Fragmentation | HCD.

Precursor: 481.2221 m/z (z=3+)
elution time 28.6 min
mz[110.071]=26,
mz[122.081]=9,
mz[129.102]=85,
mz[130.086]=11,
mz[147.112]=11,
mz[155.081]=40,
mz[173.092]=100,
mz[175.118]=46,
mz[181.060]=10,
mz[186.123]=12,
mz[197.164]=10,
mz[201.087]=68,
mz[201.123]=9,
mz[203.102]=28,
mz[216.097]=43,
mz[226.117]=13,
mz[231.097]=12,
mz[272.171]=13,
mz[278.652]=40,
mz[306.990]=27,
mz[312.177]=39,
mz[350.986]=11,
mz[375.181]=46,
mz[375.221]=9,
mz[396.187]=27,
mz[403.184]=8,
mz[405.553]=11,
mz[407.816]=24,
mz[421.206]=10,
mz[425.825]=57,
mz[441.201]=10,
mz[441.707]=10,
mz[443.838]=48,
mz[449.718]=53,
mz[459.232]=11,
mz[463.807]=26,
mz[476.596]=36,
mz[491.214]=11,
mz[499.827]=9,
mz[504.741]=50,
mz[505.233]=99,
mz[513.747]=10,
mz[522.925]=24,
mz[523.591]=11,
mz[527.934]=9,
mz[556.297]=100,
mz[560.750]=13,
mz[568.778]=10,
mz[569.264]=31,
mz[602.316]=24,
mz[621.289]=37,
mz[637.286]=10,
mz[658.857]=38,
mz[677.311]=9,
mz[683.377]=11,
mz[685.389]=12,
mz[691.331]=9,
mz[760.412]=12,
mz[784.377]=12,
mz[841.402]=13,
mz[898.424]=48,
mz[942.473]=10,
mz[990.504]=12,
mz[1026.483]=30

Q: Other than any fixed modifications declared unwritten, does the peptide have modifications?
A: None to report.

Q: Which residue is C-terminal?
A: Arginine, i.e. R.

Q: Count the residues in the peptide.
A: It has 14 residues.

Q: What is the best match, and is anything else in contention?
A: {"AESQQGGGGNPFHR": "99%"}

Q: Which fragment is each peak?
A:
175.12  y1 +R
312.18  y2 +H
556.30  y4 +PF
278.65  y4^2
784.38  y7 +GGN
841.40  y8 +G
421.21  y8^2
898.42  y9 +G
449.72  y9^2
1026.48  y10 +Q
513.75  y10^2
621.29  y12^2 +SQ
201.09  b2 +AE
441.20  y9-17^2
505.23  y10-17^2
569.26  y11-17^2
173.09  a2
216.10  SQ internal
110.07  imm H

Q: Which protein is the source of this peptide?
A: DnaJ homolog subfamily C member 3 (DNAJC3, Q13217), residues 467 to 480.